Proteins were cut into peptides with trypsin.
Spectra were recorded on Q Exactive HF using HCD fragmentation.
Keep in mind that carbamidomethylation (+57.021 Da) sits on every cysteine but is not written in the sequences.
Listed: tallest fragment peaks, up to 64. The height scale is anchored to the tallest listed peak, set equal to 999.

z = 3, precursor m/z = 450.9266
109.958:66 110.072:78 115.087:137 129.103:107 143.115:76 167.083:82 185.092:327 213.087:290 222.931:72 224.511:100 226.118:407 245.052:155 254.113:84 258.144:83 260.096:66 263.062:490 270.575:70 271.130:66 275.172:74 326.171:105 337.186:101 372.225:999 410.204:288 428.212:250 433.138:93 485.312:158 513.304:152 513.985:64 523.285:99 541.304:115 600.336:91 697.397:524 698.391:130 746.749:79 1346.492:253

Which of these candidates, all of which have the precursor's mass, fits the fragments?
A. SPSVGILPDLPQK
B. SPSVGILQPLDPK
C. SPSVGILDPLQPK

Answer: A (SPSVGILPDLPQK). Totals of matched b and y ions: 8 for A, 4 for B and 6 for C.

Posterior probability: 99%
Ion assignments: {"y2": 275.172, "y3": 372.225, "y4": 485.312, "y5": 600.336, "y6": 697.397, "b2": 185.092, "b5": 428.212, "b6": 541.304, "y1-H2O": 129.103, "y2-NH3": 258.144, "b2-H2O": 167.083, "b3-H2O": 254.113, "b5-H2O": 410.204, "b6-H2O": 523.285, "a6": 513.304, "internal PD": 213.087, "internal PQ": 226.118, "internal LPD": 326.171}